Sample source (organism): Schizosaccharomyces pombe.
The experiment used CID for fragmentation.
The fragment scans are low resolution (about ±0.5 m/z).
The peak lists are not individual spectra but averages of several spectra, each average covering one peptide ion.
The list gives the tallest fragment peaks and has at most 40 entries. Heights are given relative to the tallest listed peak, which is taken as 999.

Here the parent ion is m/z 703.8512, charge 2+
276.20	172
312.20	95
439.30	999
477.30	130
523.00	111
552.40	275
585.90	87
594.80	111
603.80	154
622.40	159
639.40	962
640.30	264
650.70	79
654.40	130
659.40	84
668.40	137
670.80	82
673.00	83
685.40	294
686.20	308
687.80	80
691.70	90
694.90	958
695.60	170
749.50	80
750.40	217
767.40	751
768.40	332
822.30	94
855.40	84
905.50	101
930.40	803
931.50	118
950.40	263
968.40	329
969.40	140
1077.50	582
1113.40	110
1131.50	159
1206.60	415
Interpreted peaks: {"276.20": "y_2", "439.30": "y_3", "552.40": "y_4", "639.40": "y_5", "767.40": "y_6", "930.40": "y_7", "1077.50": "y_8", "1206.60": "y_9", "603.80": "y_9++", "654.40": "y_10++", "477.30": "b_4", "855.40": "b_7", "968.40": "b_8", "1131.50": "b_9", "749.50": "y_6-H2O", "594.80": "y_9-H2O++", "312.20": "b_3-H2O", "950.40": "b_8-H2O", "622.40": "b_5-H2O or y_5-NH3", "750.40": "b_6-H2O or y_6-NH3", "694.90": "parent-H2O++", "931.50": "y_7 13C", "969.40": "b_8 13C"}
Hits:
* VTEFYQSLYTR, very strong
Modified residues: none
Formula: C65H95N15O20
Monoisotopic mass: 1405.6878 Da
Cleavages seen: 9 of 10
Protein match: Fatty acid synthase subunit alpha (fas2, Q10289)
Protein positions: 674-684